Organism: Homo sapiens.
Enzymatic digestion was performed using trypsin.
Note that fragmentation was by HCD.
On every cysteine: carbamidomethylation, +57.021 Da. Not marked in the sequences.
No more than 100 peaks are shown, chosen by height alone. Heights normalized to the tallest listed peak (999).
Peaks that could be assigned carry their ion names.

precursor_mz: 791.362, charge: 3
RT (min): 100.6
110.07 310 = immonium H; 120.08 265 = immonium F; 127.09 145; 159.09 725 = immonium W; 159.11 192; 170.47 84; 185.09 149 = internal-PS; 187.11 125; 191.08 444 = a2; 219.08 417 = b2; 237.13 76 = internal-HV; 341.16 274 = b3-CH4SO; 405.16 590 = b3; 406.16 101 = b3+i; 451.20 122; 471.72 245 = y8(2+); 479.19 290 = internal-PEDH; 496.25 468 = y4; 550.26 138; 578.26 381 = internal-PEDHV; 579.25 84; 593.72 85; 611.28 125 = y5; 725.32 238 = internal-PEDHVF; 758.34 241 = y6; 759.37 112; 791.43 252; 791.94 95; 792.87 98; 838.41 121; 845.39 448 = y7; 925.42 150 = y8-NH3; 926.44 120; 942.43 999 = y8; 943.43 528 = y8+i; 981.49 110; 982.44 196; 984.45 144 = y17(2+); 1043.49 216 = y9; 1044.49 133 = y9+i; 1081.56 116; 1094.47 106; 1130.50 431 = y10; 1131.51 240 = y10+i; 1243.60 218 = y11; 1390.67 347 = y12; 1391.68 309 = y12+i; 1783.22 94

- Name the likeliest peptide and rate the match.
  M[Oxidation]AWPEDHVFISTPSFN[Deamidated]YTGR, 99%

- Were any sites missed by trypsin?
  None were missed.

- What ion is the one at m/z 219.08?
  Peak at m/z 219.08, assigned b2: the first 2 residues (MA), charge 1+.